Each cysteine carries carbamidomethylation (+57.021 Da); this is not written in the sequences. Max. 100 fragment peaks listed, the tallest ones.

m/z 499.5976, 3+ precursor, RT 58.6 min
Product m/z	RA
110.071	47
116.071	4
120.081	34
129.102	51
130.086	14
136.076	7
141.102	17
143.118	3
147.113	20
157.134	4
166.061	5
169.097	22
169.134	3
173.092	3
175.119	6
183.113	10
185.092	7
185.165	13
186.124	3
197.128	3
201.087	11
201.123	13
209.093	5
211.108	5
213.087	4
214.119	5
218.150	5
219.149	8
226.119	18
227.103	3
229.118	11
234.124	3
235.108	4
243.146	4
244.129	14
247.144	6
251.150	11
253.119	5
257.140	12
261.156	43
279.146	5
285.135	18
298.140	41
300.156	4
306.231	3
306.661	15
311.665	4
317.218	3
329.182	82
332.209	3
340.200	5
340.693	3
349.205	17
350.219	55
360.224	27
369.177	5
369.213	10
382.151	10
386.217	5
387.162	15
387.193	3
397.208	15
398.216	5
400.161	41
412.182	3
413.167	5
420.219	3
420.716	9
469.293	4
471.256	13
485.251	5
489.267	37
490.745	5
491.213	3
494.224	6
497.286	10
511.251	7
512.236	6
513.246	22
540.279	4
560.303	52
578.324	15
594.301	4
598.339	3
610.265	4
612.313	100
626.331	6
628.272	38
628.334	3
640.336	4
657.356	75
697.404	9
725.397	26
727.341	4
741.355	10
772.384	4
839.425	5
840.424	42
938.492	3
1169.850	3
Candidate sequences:
#1 VIHFDIDPAEVNK (confidence 99%)
Elemental formula: C68H105N17O21
Monoisotopic mass: 1495.7671 Da
Share of listed intensity explained: 77%
Fragment matches:
Imm-H 110.071
Imm-F 120.081
y1-H2O 129.102
y1-NH3 130.086
PA-CO internal 141.102
y1 147.113
PA internal 169.097
AE-CO internal 173.092
DP-CO internal 185.092
a2 185.165
VN-CO internal 186.124
AE internal 201.087
DI-CO internal 201.123
DP internal 213.087
VN internal 214.119
DI internal 229.118
y2-H2O 243.146
y2-NH3 244.129
IH internal 251.150
HF-CO internal 257.140
y2 261.156
HF internal 285.135
PAE internal 298.140
AEV internal 300.156
b5 2+ 306.661
y6 2+ 329.182
b3-H2O 332.209
b3 350.219
y3 360.224
IDPA internal 397.208
IHF internal 398.216
HFD internal 400.161
DPAE internal 413.167
b7 2+ 420.716
a4 469.293
y4-H2O 471.256
y4 489.267
FDID internal 491.213
b4 497.286
PAEVN internal 511.251
IHFD internal 513.246
y5 560.303
b5-H2O 594.301
b5 612.313
y6-NH3 640.336
y6 657.356
a6 697.404
b6 725.397
y7 772.384
b7 840.424

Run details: Protein digestion was performed with trypsin. Spectra from Orbitrap Exploris 480, fragmentation method HCD.